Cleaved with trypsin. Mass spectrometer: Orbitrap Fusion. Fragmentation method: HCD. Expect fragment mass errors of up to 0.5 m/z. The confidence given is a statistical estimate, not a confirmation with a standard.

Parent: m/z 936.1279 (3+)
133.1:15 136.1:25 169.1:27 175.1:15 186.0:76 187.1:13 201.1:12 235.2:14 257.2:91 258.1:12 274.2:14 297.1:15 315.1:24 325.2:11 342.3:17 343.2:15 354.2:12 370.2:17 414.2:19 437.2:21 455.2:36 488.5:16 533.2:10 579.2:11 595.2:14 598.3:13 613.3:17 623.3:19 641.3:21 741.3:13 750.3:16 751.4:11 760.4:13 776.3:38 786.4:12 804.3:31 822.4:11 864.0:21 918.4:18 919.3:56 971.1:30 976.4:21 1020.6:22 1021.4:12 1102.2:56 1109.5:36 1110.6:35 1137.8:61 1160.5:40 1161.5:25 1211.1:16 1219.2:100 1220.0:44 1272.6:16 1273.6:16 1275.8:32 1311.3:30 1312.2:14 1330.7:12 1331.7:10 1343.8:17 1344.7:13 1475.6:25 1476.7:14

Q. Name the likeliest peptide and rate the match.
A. GQAIYAYVTLNHGEEPSPELYAEVR
Assignment confidence: 0.99

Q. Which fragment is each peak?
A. immonium Y at 136.1, b2-17 at 169.1, y1 at 175.1, b2 at 186.0, b3 at 257.2, y2 at 274.2, b4 at 370.2, b5 at 533.2, y6 at 750.3, y15^2+ at 864.0, y17^2+ at 971.1, y8 at 976.4, y18^2+ at 1020.6, y19^2+ at 1102.2, y20^2+ at 1137.8, y10 at 1160.5, y10 13C at 1161.5, y21^2+ at 1219.2, y11-17 at 1272.6, y22^2+ at 1275.8, y23^2+ at 1311.3, y13 at 1475.6, y13 13C at 1476.7

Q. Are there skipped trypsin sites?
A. None were missed.

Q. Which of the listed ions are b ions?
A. b2, b3, b4 and b5.

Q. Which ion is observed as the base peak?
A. Peak at m/z 1219.2, assigned y21^2+: the last 21 residues (YAYVTLNHGEEPSPELYAEVR), charge 2+.

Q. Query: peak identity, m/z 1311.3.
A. The ion observed at m/z 1311.3 is y23^2+. It represents the last 23 residues (AIYAYVTLNHGEEPSPELYAEVR), charge 2+.